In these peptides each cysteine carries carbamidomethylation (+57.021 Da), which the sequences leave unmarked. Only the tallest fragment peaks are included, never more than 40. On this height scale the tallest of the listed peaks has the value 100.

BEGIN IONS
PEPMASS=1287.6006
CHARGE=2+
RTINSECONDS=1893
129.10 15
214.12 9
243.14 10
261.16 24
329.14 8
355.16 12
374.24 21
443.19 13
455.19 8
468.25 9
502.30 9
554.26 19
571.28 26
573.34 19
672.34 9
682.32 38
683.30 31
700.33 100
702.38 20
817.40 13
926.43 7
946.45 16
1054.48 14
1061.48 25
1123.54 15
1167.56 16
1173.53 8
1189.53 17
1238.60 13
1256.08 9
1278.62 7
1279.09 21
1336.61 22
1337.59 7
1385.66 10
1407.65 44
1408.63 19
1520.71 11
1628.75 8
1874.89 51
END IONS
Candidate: VNDNKEPEQIAFQDEDEAQLNK
P(correct): 99%
Not ruled out: -
Mods: none; Molecular formula: C108H168N30O43; Precursor error: -0.6 ppm; Intensity explained: 93%; Backbone bonds with an ion: 18 of 21
Peaks accounted for: 261.16 y2+ | 374.24 y3+ | 502.30 y4+ | 573.34 y5+ | 702.38 y6+ | 817.40 y7+ | 946.45 y8+ | 1061.48 y9+ | 1189.53 y10+ | 1336.61 y11+ | 1407.65 y12+ | 1520.71 y13+ | 1874.89 y16+ | 1123.54 y19++ | 214.12 b2+ | 329.14 b3+ | 443.19 b4+ | 571.28 b5+ | 700.33 b6+ | 926.43 b8+ | 1054.48 b9+ | 1167.56 b10+ | 1238.60 b11+ | 1385.66 b12+ | 1628.75 b14+ | 129.10 y1-H2O+ | 243.14 y2-H2O+ | 554.26 b5-NH3+ | 682.32 b6-H2O+ | 683.30 b6-NH3+ | 672.34 a6+ | 1278.62 prec-H2O++ | 1279.09 prec-NH3++ | 355.16 internal PEQ | 468.25 internal PEQI

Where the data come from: Conditions of this sample: run type: standard. The fragmentation method was HCD. The peptides are synthetic standards.